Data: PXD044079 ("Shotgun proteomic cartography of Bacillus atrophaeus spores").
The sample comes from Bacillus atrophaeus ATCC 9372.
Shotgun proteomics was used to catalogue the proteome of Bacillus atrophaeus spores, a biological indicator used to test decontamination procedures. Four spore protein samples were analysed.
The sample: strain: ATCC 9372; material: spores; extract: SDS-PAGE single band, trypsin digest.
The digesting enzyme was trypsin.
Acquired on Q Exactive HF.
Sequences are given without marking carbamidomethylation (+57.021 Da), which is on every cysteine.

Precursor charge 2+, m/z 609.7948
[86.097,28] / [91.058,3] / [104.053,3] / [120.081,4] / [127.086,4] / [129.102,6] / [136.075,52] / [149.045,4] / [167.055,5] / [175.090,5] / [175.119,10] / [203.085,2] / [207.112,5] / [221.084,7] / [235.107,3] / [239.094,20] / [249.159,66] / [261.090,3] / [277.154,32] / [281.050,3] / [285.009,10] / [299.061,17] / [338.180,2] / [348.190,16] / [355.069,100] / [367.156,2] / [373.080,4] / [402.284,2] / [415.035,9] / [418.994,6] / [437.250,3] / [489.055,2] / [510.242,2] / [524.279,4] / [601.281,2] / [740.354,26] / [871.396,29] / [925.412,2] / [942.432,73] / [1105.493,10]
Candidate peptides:
1. LYAMESSVYR	0.99
Mods: none; Elemental formula: C54H83N13O17S; Theoretical neutral mass: 1217.5751 Da; Explained intensity: 64%; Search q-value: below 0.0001; Protein match: FAD dependent acyl-CoA dehydrogenase (BATR1942_14330, A0ABN3ZFG1); Protein's organism: Bacillus atrophaeus; Observed mass: 1217.575 Da; Residues whose order the peaks leave open: E5-S6
Peak labels:
175.12	y1
338.18	y2
437.25	y3
524.28	y4
740.35	y6
871.40	y7
942.43	y8
1105.49	y9
277.15	b2
348.19	b3
925.41	y8-NH3
249.16	a2
601.28	parent-NH3++
175.09	int(AM-CO)
203.09	int(AM)
207.11	int(YA-CO)
235.11	int(YA)
261.09	int(ME)
86.10	imm L/I
104.05	imm M
136.08	imm Y